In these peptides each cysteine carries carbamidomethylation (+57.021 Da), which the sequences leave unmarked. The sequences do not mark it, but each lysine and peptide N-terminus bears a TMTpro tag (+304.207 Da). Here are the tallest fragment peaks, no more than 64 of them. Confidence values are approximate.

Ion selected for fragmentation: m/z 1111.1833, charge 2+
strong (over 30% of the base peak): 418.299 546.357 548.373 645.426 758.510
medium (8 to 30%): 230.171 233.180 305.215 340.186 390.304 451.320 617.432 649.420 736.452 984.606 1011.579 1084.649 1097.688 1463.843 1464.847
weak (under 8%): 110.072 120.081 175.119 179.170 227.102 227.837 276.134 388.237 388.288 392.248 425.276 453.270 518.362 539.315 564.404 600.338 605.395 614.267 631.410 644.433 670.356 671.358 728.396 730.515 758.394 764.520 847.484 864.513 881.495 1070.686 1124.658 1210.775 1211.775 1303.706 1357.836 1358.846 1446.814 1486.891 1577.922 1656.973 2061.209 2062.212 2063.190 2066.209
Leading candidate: LQVLPELLFQSTPK, 0.99
Modifications: only the fixed ones; Elemental formula: C92[13C]14H175N19[15N]4O27; Theoretical neutral mass: 2220.3379 Da; Matched intensity: 83%; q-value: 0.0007; Order not fixed by the main ion series: P5-E6
Fragment ions: 548.373 -> y2; 758.510 -> b4; 645.426 -> b3; 546.357 -> b2; 418.299 -> b1; 451.320 -> y1; 736.452 -> y4; 649.420 -> y3; 1464.847 -> y10 isotope; 305.215 -> whole tag; 390.304 -> a1; 617.432 -> a3; 340.186 -> int LPE; 1097.688 -> b7; 984.606 -> b6; 1011.579 -> y6; 1463.843 -> y10; 1211.775 -> b8 isotope; 730.515 -> a4; 227.102 -> int PE; 864.513 -> y5; 1210.775 -> b8; 120.081 -> immonium F; 453.270 -> int LPEL; 847.484 -> y5-NH3; 518.362 -> a2; 1124.658 -> y7; 728.396 -> int PELLFQ; 600.338 -> int PELLF; 276.134 -> int FQ; 1446.814 -> y10-NH3; 1357.836 -> b9; 631.410 -> y3-H2O

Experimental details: Recorded for this sample: organism: Homo sapiens; influenza A virus; strain: A549; material: cells; fraction: F13. Proteins were proteolysed with trypsin. Ion dissociation was performed by HCD.